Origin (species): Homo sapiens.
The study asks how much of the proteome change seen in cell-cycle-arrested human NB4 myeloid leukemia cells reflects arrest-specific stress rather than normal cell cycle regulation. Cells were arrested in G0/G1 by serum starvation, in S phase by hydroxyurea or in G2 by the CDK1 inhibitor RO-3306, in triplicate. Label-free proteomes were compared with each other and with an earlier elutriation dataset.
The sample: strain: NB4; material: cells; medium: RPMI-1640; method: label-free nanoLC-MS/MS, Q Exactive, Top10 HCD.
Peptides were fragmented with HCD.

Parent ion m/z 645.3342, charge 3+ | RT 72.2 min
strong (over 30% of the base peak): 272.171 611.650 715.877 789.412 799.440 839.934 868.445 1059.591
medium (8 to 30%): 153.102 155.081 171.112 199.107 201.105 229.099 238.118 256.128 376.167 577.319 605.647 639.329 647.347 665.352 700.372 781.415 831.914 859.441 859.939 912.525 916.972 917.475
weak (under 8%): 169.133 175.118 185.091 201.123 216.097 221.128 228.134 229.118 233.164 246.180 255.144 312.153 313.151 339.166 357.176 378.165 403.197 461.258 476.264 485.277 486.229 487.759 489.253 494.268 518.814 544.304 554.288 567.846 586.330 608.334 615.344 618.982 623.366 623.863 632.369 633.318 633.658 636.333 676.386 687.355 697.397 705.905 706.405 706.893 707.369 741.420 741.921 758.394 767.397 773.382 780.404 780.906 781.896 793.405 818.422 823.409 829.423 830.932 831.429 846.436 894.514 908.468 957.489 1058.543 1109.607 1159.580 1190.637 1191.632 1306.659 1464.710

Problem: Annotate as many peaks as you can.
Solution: {"y15 2+": 868.445, "y16 3+": 611.650, "y2": 272.171, "y13 2+": 789.412, "y12 2+": 715.877, "y14 2+": 839.934, "y11 2+": 665.352, "a2": 171.112, "y16 2+ iso1": 917.475, "p-H2O 3+": 639.329, "b2": 199.107, "b3": 256.128, "y16 2+": 916.972, "y15-NH3 2+": 859.939, "b15 2+": 831.914, "int(PG)": 155.081, "y15-H2O 2+": 859.441, "b3-H2O": 238.118, "b4": 357.176, "y8-NH3": 957.489, "y1": 175.118, "y9 2+": 544.304, "y14-NH3 2+": 831.429, "y10 2+": 608.334, "b4-H2O": 339.166, "y6-NH3": 758.394, "b5-H2O": 486.229, "y8 2+": 487.759, "b11": 1159.580, "y7-NH3": 829.423, "y2-NH3": 255.144, "b14 2+": 767.397, "y12-NH3 2+": 707.369, "y14-H2O 2+": 830.932, "y13-H2O 2+ iso1": 780.906, "int(TN)": 216.097, "y5-NH3": 687.355, "a3": 228.134, "y13-H2O 2+": 780.404, "int(PGTF)": 403.197}

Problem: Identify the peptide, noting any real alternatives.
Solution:
1. TPGTFTNQIQAAFREPR (confident, 99%)